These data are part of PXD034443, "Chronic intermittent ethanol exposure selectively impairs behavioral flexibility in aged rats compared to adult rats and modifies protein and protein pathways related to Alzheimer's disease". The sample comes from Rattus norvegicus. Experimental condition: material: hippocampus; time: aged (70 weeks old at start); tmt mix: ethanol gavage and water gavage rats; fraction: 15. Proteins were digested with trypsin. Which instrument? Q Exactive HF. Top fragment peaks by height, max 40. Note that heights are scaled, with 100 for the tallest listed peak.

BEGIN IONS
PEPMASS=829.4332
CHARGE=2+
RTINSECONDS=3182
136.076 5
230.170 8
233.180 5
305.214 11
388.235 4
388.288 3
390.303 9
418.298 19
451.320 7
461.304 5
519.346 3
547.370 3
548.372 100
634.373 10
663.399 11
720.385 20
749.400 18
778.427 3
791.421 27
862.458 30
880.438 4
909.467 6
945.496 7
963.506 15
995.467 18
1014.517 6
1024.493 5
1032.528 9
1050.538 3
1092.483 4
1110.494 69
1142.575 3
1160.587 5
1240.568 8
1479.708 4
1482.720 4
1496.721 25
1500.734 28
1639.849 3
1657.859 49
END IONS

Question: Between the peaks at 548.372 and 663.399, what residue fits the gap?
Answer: Between the peaks lies a gap of 115.027, matching aspartate (D), for which the residue mass is 115.027.

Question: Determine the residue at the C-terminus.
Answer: Lysine, symbol K.

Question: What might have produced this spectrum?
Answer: [TMTpro]-ITDDMDDPK[TMTpro]
Confidence in the match: secure
Other candidates: none close

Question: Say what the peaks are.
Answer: cleaved tag at 305.21; a1 at 390.30; b1 at 418.30; y1 at 451.32; b2 at 519.35; y2 at 548.37; b3 at 634.37; y3 at 663.40; b4 at 749.40; y4 at 778.43; b5 at 880.44; y5 at 909.47; b6 at 995.47; y6 at 1024.49; b7-H2O at 1092.48; b7 at 1110.49; y8 at 1240.57; precursor at 1657.86

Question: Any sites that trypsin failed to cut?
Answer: No, none.

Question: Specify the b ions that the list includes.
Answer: b1, b2, b3, b4, b5, b6 and b7.

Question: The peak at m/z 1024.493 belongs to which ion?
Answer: The signal at m/z 1024.493 corresponds to y6, namely the last 6 residues (DMDDPK), charge 1+.